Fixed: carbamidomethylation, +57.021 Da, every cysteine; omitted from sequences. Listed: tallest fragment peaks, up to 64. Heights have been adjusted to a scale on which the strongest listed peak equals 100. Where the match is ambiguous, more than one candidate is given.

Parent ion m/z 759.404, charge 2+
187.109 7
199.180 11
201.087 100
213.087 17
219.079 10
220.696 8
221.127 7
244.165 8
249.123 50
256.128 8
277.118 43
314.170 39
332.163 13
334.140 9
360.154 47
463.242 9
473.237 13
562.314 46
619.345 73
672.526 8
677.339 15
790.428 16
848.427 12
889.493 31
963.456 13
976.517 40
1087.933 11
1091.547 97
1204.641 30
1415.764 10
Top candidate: AELIDSVLDVCRK
Match probability: 99%
Could also be: nothing close
Chemical formula: C64H112N18O22S | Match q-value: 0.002
Ion assignments: internal-SV (187.109) | b2 (201.087) | b3 (314.170) | y3 (463.242) | y4 (562.314) | y5 (677.339) | y6 (790.428) | y7 (889.493) | y8 (976.517) | y9 (1091.547) | y10 (1204.641)

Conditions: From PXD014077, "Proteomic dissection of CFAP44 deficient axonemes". This sample is of Leishmania mexicana MHOM/GT/2001/U1103 origin. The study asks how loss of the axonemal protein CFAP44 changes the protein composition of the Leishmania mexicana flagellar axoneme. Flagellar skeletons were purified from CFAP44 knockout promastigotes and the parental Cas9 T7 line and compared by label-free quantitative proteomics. The sample: strain: MHOM/GT/2001/U1103 Cas9 T7; material: flagellar skeletons (axonemes) of promastigotes; genotype: parental (Cas9 T7); extract: detergent- and salt-insoluble flagellar skeleton fraction. The peptides come from proteins digested with trypsin. Fragmentation was carried out by HCD, with Q Exactive as the instrument.